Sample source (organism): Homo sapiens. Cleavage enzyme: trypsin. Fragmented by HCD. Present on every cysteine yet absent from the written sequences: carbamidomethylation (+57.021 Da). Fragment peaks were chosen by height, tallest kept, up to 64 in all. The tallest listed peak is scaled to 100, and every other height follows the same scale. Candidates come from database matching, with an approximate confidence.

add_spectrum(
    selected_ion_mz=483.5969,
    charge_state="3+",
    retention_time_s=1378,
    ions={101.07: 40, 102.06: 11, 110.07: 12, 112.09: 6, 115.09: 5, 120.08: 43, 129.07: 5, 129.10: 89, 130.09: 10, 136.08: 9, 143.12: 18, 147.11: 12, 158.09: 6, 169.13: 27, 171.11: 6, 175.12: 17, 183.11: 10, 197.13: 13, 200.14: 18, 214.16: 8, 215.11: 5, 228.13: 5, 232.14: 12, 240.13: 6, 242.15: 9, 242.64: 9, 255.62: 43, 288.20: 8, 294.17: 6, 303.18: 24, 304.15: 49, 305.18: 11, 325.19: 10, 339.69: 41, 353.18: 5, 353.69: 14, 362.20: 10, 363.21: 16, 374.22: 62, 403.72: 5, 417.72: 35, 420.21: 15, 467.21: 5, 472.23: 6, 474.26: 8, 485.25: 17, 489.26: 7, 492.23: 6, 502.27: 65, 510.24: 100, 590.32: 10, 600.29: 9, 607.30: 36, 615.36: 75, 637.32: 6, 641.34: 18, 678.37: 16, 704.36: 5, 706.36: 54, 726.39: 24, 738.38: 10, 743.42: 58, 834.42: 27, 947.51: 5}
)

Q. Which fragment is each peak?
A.
101.07 immonium Q
110.07 immonium H
112.09 immonium R-NH3
129.07 int AG
158.09 y1-NH3
169.13 int PV-CO
175.12 y1
197.13 int PV
200.14 int VQ-CO
214.16 int QL-CO
215.11 y2-NH3
228.13 int VQ
232.14 y2
242.15 int QL
255.62 b4²⁺
294.17 b2
303.18 y3
304.15 b5²⁺
325.19 int PVQ
353.69 b6²⁺
374.22 y4
417.72 b7²⁺
474.26 b8²⁺
485.25 y5-NH3
492.23 b4-H2O
502.27 y5
510.24 b4
607.30 b5
615.36 y6
678.37 a6
706.36 b6
726.39 y7-NH3
743.42 y7
834.42 b7
947.51 b8

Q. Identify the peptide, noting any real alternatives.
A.
#1 RHTDPVQLQAAGR [confident]